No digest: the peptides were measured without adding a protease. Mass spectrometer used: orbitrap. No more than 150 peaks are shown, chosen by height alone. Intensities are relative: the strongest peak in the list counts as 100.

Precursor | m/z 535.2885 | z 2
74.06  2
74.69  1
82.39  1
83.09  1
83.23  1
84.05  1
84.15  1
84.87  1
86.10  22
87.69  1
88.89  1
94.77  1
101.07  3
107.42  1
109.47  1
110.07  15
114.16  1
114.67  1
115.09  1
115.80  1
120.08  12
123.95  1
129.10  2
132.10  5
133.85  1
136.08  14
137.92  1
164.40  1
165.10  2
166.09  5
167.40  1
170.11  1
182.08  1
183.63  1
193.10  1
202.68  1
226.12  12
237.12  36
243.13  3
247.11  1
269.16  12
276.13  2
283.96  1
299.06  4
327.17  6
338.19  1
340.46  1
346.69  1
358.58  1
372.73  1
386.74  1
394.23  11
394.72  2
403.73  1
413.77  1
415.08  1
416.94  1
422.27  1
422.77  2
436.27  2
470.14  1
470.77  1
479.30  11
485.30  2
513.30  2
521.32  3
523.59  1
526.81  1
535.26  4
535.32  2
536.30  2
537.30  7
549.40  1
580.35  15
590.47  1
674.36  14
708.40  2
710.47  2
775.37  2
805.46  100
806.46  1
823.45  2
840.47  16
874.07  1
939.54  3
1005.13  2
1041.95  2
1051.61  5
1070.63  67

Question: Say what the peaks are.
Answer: 132.10 -> y1 +L; 269.16 -> y2 +H; 479.30 -> y4 +PL; 580.35 -> y5 +T; 708.40 -> y6 +Q; 805.46 -> y7 +P; 394.23 -> y7-H2O 2+; 394.72 -> y7-NH3 2+; 247.11 -> b2-H2O; 74.06 -> a1; 237.12 -> a2; 226.12 -> int PQ; 327.17 -> int PQT; 537.30 -> int PQTPL; 674.36 -> int PQTPLH; 84.05 -> immonium Q-NH3; 86.10 -> immonium L/I; 101.07 -> immonium Q; 110.07 -> immonium H; 136.08 -> immonium Y; 806.46 -> y7 M+1

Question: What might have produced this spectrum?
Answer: TYPQTPLHL
Reliability: 0.99
Alternatives: none close